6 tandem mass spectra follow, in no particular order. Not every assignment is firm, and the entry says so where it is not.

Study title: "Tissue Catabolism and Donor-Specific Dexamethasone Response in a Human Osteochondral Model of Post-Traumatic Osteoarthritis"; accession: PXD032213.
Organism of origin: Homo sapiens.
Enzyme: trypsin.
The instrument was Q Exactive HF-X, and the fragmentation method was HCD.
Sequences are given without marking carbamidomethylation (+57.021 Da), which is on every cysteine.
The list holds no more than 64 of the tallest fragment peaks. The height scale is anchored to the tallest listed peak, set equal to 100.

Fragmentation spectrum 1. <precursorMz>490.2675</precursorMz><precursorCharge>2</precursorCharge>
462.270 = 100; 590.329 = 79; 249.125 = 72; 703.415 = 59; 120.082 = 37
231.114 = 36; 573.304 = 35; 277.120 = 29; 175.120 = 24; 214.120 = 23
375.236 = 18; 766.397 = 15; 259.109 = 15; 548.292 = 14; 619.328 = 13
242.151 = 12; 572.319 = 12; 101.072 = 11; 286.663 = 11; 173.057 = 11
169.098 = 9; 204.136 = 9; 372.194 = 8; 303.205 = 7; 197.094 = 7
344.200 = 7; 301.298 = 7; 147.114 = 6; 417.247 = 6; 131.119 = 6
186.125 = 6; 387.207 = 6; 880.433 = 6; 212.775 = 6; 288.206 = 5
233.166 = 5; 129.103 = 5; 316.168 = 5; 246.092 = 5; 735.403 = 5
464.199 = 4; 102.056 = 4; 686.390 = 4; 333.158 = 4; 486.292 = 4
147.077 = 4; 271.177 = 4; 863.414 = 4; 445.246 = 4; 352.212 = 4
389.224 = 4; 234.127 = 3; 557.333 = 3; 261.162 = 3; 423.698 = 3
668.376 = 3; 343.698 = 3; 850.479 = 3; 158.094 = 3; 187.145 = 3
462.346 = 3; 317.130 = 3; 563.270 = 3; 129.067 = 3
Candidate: EFLQSSLR
Assignment confidence: 99%
Other contenders: n/a
Mods: none; Elemental formula: C43H70N12O14; Monoisotopic mass: 978.5134 Da; Observed mass: 978.520 Da
Annotation: 462.27 y4, 590.33 y5, 249.13 a2, 703.42 y6, 120.08 Imm-F, 573.30 y5-NH3, 277.12 b2, 175.12 y1, 375.24 y3, 259.11 b2-H2O, 242.15 internal LQ, 572.32 y5-H2O, 101.07 Imm-Q, 286.66 y5-H2O++, 372.19 b3-H2O, 288.21 y2, 233.17 internal FL-CO, 102.06 a1, 686.39 y6-NH3, 271.18 y2-NH3, 445.25 y4-NH3, 352.21 y6++, 389.22 internal FLQ, 261.16 internal FL, 343.70 y6-NH3++, 850.48 y7, 158.09 y1-NH3

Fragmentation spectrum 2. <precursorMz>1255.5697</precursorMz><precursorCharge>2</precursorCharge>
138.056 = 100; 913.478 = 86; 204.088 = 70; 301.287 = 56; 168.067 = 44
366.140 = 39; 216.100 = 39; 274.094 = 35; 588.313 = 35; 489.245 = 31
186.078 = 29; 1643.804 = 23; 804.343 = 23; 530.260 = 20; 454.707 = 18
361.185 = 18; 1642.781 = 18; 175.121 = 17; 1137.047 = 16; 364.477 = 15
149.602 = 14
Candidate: TNTNVNCPIECFM[+15.9949]PLDVQADR
Assignment confidence: 90%
Other contenders: n/a
Mods: oxidation on M13; Elemental formula: C103H164N30O37S3; Monoisotopic mass: 2509.1036 Da; Observed mass: 2509.125 Da
Annotation: 913.48 y8, 216.10 b2, 588.31 y5, 489.25 y4, 804.34 b7, 530.26 b5, 361.19 y3, 175.12 y1

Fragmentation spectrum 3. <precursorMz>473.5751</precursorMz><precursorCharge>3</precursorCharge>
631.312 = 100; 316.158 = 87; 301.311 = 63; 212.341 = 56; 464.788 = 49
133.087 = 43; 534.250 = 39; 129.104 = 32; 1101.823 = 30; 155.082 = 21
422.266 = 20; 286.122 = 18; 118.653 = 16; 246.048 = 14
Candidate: GPMFELLPGESNK
Assignment confidence: 90%
Other contenders: n/a
Mods: none; Elemental formula: C63H99N15O20S; Monoisotopic mass: 1417.6912 Da; Observed mass: 1417.703 Da
Annotation: 631.31 y6, 316.16 y6++, 534.25 y5, 129.10 y1-H2O, 155.08 b2, 286.12 b3

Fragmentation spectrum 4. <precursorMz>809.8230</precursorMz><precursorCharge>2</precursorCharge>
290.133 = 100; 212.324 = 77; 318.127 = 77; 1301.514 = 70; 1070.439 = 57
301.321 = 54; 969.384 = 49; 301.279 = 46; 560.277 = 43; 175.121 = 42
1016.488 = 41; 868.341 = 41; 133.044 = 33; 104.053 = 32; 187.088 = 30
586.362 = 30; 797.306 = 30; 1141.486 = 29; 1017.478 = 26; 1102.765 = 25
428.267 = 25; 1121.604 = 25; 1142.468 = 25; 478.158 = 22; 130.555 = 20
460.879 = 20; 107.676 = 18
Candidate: MWCATTANYDDDR
Assignment confidence: 99%
Other contenders: n/a
Mods: only the fixed ones; Elemental formula: C66H95N19O25S2; Monoisotopic mass: 1617.6188 Da; Observed mass: 1617.631 Da
Annotation: 290.13 a2, 318.13 b2, 1301.51 y11, 1070.44 y9, 969.38 y8, 175.12 y1, 868.34 y7, 133.04 Imm-C(cam), 104.05 Imm-M, 797.31 y6, 1141.49 y10, 478.16 b3

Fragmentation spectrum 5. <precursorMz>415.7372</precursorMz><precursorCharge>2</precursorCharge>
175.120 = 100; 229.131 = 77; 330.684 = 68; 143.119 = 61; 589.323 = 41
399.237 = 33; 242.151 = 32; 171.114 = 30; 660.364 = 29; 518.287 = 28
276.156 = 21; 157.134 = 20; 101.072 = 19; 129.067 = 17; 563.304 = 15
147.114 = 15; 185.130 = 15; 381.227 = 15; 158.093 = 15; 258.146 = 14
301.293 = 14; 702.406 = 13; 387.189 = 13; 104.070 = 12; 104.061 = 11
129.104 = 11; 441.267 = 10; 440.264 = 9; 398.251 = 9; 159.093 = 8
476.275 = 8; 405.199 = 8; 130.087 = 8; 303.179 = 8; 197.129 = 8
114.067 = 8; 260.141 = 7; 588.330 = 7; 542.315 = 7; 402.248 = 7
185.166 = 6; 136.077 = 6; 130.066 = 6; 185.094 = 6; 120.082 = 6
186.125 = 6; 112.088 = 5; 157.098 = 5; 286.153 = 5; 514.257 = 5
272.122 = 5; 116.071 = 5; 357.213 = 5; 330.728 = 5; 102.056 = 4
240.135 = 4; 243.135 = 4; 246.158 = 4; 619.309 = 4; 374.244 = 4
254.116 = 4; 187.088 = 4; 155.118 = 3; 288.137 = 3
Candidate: GALALEEK
Assignment confidence: 95%
Other contenders: n/a
Mods: none; Elemental formula: C36H63N9O13; Monoisotopic mass: 829.4545 Da; Observed mass: 829.460 Da
Annotation: 589.32 y5, 242.15 b3, 518.29 y4, 276.16 y2, 101.07 a2, 129.07 b2, 147.11 y1, 258.15 y2-H2O, 702.41 y6, 387.19 y3-H2O, 129.10 y1-H2O, 405.20 y3, 130.09 y1-NH3, 102.06 Imm-E

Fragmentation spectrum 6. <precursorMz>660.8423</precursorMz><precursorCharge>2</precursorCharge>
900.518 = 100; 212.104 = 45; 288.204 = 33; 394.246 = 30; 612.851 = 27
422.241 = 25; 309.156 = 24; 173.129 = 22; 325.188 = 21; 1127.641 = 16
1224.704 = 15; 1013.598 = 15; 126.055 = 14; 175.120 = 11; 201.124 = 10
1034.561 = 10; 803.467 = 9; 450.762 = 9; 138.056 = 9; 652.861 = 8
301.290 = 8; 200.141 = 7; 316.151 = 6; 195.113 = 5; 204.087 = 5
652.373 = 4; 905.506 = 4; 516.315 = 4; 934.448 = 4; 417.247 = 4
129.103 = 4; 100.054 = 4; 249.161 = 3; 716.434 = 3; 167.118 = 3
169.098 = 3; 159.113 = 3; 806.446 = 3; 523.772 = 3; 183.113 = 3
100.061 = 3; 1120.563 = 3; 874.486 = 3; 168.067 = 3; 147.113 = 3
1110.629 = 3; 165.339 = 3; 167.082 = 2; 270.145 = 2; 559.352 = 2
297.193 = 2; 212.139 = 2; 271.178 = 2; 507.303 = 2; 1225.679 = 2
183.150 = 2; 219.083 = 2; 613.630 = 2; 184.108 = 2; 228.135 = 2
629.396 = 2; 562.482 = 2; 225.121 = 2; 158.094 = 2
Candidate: SLDMDSIIAEVK
Assignment confidence: 55%
Other contenders: something unlisted, probability 45%
Observed mass: 1319.670 Da
Annotation: 173.13 a2, 201.12 b2, 316.15 b3, 129.10 y1-H2O, 183.11 b2-H2O, 1120.56 y10, 874.49 y8, 147.11 y1, 559.35 y5